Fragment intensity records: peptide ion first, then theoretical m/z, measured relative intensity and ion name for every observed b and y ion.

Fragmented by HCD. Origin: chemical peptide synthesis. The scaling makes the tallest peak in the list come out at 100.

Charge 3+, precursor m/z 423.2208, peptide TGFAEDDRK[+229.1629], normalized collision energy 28
159.076 16 b2
266.692 11 y2++
306.145 5 b3
324.206 30 y3++
376.276 3 y1
381.719 7 y4++
446.240 22 y5++
481.759 100 y6++
555.293 100 y7++
583.804 96 y8++

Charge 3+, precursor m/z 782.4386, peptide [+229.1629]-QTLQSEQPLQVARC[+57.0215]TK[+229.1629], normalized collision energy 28
358.229 83 b1
376.276 27 y1
397.231 9 y4++
432.750 9 y5++
459.276 28 b2
477.323 11 y2
482.284 9 y6++
572.361 41 b3
651.382 31 y9++
700.419 36 b4
715.411 100 y10++
779.932 8 y11++
787.451 12 b5
823.448 45 y12++
854.981 9 b13++
887.478 52 y13++
916.494 38 b6
944.020 19 y14++
994.543 64 y15++
1044.552 41 b7

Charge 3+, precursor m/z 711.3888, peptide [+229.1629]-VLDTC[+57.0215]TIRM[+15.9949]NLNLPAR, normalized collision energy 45
175.119 100 y1
246.156 4 y2
329.239 53 b1
343.209 40 y3
442.323 31 b2
456.293 15 y4
557.350 85 b3
570.336 17 y5
594.834 8 b8++
657.869 7 y11++
658.397 29 b4
683.420 12 y6
797.463 23 y7
818.428 19 b5
902.464 5 y15++
919.476 21 b6
1032.560 10 b7

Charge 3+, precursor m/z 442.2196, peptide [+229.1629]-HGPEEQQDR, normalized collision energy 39
175.119 42 y1
184.118 42 b1++
212.629 18 b2++
261.155 11 b3++
290.146 13 y2
325.677 29 b4++
367.229 32 b1
390.198 9 b5++
418.204 20 y3
424.251 100 b2
451.204 5 y7++
454.227 4 b6++
546.263 31 y4
650.346 8 b4
675.306 30 y5
779.389 8 b5
804.348 16 y6

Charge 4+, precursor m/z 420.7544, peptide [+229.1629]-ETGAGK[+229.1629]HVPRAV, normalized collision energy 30
221.642 3 y4++
339.706 7 y6++
359.213 5 b1
364.900 2 y8+++
380.557 49 b7+++
413.580 9 b8+++
441.268 3 y11+++
442.277 100 y4
460.260 3 b2
501.803 92 b6++
517.282 15 b3
518.335 1 y7++
541.346 18 y5
546.846 10 y8++
570.332 37 b7++
582.364 1 y9++
588.319 4 b4
619.867 3 b8++
645.341 3 b5
661.399 4 y11++
678.405 6 y6

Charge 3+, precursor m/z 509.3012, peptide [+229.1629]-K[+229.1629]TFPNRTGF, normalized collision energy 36
166.086 33 y1
223.108 21 y2
294.218 23 b1++
324.155 7 y3
344.742 38 b2++
346.180 4 y6++
418.276 100 b3++
419.714 2 y7++
466.802 3 b4++
480.257 4 y4
523.824 51 b5++
587.428 5 b1
594.299 8 y5
688.476 5 b2
691.352 98 y6
835.544 8 b3
838.421 25 y7
939.468 42 y8
1046.640 3 b5

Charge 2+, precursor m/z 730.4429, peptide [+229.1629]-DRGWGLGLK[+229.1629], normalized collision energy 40
345.197 33 b1
376.276 100 y1
489.360 12 y2
501.298 26 b2
546.381 33 y3
558.348 49 y8++
659.465 10 y4
716.487 17 y5
744.399 8 b4
801.421 6 b5
902.566 8 y6
959.588 33 y7
971.526 10 b7
1084.610 17 b8
1115.689 7 y8

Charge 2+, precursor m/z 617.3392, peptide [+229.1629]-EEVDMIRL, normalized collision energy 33
132.102 4 y1
288.203 5 y2
359.213 13 b1
401.287 3 y3
488.255 15 b2
532.328 76 y4
551.792 38 b7++
587.324 8 b3
647.354 4 y5
702.351 100 b4
746.423 9 y6
833.391 33 b5
875.466 9 y7
946.475 13 b6

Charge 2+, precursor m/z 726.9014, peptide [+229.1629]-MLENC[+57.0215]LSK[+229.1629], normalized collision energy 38
361.211 100 b1
376.276 46 y1
463.308 59 y2
474.295 42 b2
576.392 25 y3
603.337 46 b3
717.380 24 b4
736.422 31 y4
850.465 34 y5
877.411 27 b5
979.508 21 y6
990.495 14 b6
1077.527 8 b7
1092.592 21 y7